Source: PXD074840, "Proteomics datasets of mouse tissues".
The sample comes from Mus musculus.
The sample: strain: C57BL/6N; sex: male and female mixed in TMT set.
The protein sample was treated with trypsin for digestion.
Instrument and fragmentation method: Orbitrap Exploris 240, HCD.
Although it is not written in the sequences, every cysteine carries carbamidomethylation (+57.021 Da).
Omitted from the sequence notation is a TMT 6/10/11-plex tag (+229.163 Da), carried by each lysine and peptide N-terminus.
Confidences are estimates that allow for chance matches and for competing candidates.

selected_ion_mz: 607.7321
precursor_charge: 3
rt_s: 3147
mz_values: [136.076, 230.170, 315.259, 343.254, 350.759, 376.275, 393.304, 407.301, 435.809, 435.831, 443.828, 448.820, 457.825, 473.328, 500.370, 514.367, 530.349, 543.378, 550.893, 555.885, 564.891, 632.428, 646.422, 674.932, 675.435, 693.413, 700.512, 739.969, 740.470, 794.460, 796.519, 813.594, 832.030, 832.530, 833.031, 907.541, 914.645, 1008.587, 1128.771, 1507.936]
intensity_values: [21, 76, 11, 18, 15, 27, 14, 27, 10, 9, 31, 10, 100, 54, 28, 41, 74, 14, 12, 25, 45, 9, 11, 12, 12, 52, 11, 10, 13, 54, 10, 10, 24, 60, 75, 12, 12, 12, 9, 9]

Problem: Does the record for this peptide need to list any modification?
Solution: Modifications to report: none.

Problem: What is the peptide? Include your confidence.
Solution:
#1 IKLTITYGPK (99%)

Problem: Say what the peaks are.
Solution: {"136.08": "immonium Y", "230.17": "cleaved tag", "315.26": "a1", "343.25": "b1", "350.76": "b2(2+)", "376.28": "y1", "407.30": "b3(2+)", "448.82": "b4-H2O(2+)", "457.83": "b4(2+)", "473.33": "y2", "514.37": "b5(2+)", "530.35": "y3", "555.89": "b6-H2O(2+)", "564.89": "b6(2+)", "646.42": "b7(2+)", "674.93": "b8(2+)", "675.44": "b8(2+)+i", "693.41": "y4", "700.51": "b2", "739.97": "y9(2+)", "740.47": "y9(2+)+i", "794.46": "y5", "813.59": "b3", "907.54": "y6", "914.65": "b4", "1008.59": "y7", "1128.77": "b6"}

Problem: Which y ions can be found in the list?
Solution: y1, y2, y3, y4, y5, y6, y7 and y9.

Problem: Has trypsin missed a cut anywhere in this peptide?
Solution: missed=1; after K2.